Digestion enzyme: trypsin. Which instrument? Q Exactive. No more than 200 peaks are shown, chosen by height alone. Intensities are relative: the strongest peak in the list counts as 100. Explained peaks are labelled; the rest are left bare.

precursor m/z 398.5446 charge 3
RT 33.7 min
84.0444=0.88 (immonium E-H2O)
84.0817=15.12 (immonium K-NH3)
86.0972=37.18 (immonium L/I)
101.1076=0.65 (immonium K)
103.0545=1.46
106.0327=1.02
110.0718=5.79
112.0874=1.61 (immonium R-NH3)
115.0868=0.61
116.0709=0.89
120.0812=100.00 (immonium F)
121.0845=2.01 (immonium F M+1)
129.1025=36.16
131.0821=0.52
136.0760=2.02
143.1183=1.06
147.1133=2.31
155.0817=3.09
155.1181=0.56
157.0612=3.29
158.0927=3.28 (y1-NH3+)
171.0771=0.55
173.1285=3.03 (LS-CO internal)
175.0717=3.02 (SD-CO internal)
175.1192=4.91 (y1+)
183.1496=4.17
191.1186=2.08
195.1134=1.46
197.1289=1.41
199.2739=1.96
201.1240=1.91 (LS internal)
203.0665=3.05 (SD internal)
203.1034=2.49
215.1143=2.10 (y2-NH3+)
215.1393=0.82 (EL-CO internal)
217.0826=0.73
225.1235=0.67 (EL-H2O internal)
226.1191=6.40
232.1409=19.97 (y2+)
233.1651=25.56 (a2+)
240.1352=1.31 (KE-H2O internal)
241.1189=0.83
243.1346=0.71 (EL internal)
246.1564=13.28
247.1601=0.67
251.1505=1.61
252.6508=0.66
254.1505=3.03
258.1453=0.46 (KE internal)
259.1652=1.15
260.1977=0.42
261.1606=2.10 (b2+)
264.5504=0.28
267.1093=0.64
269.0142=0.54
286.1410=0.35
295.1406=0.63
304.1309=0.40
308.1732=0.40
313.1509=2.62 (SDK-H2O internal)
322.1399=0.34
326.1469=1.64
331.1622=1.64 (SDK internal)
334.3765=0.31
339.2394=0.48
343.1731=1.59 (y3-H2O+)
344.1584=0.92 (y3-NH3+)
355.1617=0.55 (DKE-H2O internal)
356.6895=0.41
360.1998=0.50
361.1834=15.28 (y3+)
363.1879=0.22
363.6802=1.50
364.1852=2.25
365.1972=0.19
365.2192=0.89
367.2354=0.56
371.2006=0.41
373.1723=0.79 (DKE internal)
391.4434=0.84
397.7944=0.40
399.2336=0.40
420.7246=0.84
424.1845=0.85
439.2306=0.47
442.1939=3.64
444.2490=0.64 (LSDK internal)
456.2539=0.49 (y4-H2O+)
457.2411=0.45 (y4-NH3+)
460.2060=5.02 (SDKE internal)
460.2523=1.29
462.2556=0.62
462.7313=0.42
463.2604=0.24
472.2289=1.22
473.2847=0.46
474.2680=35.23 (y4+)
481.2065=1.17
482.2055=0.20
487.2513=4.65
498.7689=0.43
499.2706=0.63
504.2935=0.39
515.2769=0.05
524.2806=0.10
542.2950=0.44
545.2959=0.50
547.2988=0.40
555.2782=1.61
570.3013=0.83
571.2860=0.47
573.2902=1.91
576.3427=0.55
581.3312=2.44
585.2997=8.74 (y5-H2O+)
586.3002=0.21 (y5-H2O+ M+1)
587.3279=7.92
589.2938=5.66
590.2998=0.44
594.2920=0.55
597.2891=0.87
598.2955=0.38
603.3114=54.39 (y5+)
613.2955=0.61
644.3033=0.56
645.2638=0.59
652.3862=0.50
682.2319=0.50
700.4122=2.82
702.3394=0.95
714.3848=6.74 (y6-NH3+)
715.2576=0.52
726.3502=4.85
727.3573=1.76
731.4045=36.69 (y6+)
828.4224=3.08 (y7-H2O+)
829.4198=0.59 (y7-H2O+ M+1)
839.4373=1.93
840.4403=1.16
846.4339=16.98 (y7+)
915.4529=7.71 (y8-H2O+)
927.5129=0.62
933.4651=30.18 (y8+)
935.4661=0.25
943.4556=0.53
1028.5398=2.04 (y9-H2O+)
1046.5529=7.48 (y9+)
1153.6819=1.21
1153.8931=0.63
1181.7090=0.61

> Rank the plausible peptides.
FLSDKELEGR
ID confidence: very strong
Could also be: none in contention

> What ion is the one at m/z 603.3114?
The annotation at m/z 603.3114 is y5+, which stands for the last 5 residues (ELEGR), charge 1+.